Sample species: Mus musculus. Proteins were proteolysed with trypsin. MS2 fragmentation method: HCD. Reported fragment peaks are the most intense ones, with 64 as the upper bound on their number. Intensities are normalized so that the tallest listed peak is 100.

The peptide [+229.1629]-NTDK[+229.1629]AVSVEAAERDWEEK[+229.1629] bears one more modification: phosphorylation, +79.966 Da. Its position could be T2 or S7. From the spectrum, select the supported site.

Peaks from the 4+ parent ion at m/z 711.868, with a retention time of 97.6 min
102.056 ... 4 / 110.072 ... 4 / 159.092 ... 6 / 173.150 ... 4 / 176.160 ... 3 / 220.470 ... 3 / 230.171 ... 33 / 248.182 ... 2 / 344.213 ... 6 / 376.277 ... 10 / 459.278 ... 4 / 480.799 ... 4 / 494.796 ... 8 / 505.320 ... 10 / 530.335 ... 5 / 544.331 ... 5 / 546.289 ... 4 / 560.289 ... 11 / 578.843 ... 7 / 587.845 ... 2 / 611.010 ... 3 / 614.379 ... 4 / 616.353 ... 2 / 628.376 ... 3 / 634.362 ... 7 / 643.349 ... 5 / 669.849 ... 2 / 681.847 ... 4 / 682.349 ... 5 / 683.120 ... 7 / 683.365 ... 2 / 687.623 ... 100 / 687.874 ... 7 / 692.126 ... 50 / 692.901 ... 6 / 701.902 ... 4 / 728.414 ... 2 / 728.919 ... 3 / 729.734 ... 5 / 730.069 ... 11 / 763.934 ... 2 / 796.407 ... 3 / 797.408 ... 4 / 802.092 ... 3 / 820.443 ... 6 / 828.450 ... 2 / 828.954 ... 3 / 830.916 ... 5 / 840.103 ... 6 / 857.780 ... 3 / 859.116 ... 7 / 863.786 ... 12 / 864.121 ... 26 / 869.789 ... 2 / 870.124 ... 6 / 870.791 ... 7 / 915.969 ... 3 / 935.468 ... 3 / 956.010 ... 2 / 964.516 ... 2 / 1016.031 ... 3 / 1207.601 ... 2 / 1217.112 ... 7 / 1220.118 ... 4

b5 2+ at 494.796, b6 2+ at 544.331 and b3 at 560.289: consistent with S7, not with T2. S7 bears the modification, and the peptide is [+229.1629]-NTDK[+229.1629]AVS[+79.9663]VEAAERDWEEK[+229.1629].

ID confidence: 99%
Peak assignments:
mz,ion
376.277,y1
505.320,y2
634.362,y3
820.443,y4
935.468,y5
546.289,y6 2+
681.847,y9 2+
344.213,b1
560.289,b3
459.278,b4 2+
494.796,b5 2+
544.331,b6 2+
616.353,y3-H2O
578.843,b7-H3PO4 2+
628.376,b8-H3PO4 2+
692.901,b9-H3PO4 2+
728.414,b10-H3PO4 2+
763.934,b11-H3PO4 2+
828.450,b12-H3PO4 2+
102.056,imm(E)
159.092,imm(W)
230.171,tag ion
682.349,y9 2+ M+1
828.954,b12-H3PO4 2+ M+1